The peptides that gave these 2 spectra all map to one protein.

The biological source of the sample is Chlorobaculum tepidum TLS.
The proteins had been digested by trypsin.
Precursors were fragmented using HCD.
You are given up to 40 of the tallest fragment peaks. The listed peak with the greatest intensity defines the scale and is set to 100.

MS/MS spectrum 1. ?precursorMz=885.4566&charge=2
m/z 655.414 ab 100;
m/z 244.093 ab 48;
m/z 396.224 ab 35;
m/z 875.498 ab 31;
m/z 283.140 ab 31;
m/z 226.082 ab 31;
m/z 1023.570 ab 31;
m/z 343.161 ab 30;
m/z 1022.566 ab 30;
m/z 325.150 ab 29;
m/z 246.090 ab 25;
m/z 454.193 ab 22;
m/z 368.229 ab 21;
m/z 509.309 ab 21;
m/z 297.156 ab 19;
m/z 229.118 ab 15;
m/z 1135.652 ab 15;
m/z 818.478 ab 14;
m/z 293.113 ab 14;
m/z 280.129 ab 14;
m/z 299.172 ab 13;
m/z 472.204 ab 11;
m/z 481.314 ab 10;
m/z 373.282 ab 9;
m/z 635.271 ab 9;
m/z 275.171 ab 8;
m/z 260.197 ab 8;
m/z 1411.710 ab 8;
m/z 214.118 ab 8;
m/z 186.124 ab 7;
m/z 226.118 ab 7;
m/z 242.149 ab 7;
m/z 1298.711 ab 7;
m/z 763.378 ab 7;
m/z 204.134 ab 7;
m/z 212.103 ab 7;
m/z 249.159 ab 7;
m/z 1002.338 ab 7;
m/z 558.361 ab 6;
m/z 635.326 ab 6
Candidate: ENVEYIFGYPGGALLK - 99%
Labelled peaks: y2 = 260.197 | y3 = 373.282 | y6 = 558.361 | y7 = 655.414 | y8 = 818.478 | y9 = 875.498 | y10 = 1022.566 | y11 = 1135.652 | y12 = 1298.711 | b2 = 244.093 | b3 = 343.161 | b4 = 472.204 | b5 = 635.271 | b2-H2O = 226.082 | b3-H2O = 325.150 | b4-H2O = 454.193 | internal NV-CO = 186.124 | internal PGG = 212.103 | internal NV = 214.118 | internal VE = 229.118 | internal GAL = 242.149 | internal PGGA = 283.140 | internal EY = 293.113 | internal GGAL = 299.172 | internal PGGAL = 396.224 | internal PGGALL = 509.309 | y10 M+1 = 1023.570

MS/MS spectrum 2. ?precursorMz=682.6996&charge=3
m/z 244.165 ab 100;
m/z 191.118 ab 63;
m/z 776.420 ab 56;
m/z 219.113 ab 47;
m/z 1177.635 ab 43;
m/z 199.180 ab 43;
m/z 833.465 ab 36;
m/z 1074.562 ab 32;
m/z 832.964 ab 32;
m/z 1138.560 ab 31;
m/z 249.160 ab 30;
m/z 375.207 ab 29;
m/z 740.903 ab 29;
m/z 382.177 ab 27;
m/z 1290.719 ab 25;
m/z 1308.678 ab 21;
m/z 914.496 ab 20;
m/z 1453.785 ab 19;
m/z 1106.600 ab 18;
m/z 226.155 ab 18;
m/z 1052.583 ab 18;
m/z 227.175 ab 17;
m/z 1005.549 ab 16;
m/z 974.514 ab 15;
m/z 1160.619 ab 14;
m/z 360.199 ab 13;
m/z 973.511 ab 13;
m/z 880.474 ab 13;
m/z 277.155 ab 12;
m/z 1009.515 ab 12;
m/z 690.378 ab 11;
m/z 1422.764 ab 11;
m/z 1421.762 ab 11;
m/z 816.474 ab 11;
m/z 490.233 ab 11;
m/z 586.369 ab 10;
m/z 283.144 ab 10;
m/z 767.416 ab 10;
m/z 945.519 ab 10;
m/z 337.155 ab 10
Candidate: AFYLATNGRPGPVLVDMPK - 99%
Labelled peaks: y2 = 244.165 | y3 = 375.207 | y4 = 490.233 | y10 = 1052.583 | y13++ = 690.378 | y14++ = 740.903 | y15++ = 776.420 | y16++ = 832.964 | y17++ = 914.496 | b2 = 219.113 | b3 = 382.177 | y2-H2O = 226.155 | y15-H2O++ = 767.416 | a2 = 191.118 | internal YL-CO = 249.160 | internal YL = 277.155 | y16++ M+1 = 833.465
Probable second peptide in the scan: LIEEFM(ox)LLANR (2+, m/z 682.86): b2 = 227.175 | y3 = 360.199 | y5 = 586.369 | y7 = 880.474 | y8 = 1009.515 | y9 = 1138.560

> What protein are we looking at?
Acetolactate synthase (ilvB, Q8KER5).

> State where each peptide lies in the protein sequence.
ENVEYIFGYPGGALLK (21-36), AFYLATNGRPGPVLVDMPK (149-167).

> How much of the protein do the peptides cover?
35 of 573 amino acid residues (6%).